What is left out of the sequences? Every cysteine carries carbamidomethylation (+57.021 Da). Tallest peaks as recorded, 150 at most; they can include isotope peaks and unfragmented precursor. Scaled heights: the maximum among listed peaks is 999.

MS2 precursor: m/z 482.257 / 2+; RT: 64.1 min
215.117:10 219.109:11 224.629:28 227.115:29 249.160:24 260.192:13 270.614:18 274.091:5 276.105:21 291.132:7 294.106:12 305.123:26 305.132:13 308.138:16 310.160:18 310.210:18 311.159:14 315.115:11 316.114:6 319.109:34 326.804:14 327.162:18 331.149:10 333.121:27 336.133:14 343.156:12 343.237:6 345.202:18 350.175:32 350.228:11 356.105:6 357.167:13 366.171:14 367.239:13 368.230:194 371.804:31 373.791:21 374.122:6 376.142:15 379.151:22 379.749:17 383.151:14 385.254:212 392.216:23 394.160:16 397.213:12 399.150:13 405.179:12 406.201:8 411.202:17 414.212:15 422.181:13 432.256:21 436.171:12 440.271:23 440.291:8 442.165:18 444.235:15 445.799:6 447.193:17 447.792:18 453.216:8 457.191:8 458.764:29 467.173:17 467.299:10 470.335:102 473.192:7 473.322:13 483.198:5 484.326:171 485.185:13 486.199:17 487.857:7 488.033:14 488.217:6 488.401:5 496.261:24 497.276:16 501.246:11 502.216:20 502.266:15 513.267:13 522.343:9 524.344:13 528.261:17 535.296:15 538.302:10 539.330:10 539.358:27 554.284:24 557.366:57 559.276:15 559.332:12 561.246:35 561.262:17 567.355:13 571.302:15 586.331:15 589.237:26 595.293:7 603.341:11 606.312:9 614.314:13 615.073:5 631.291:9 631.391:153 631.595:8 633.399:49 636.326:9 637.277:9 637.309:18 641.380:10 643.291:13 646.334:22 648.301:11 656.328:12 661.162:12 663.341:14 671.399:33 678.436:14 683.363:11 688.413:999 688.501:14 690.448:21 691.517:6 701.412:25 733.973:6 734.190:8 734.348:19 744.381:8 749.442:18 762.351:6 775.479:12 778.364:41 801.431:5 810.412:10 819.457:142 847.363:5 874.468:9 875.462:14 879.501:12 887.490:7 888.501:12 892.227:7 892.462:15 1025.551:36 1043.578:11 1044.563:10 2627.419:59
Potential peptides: {"SGMGFVPLR": 0.99}
Modifications: none | Calculated monoisotopic mass: 962.5008 Da | Cleavages seen: 5 of 8 | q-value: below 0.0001 | Observed mass: 962.499 Da | Stretches of unproven order: S1-G2, P7-R9
Matched peaks:
276.11  b3
310.21  internal VPL
315.12  b4-H2O
333.12  b4
368.23  y3-NH3
385.25  y3
467.30  y4-NH3
484.33  y4
561.25  b6-H2O
631.39  y5
671.40  y6-NH3
688.41  y6
819.46  y7

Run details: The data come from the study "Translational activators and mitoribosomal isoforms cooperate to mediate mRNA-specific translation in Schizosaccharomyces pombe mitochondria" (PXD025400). Sample origin: Schizosaccharomyces pombe 927. Sample details: material: mitochondria; extract: anti-cMyc immunoprecipitate. The proteins were cleaved with trypsin. MS instrument: timsTOF Pro.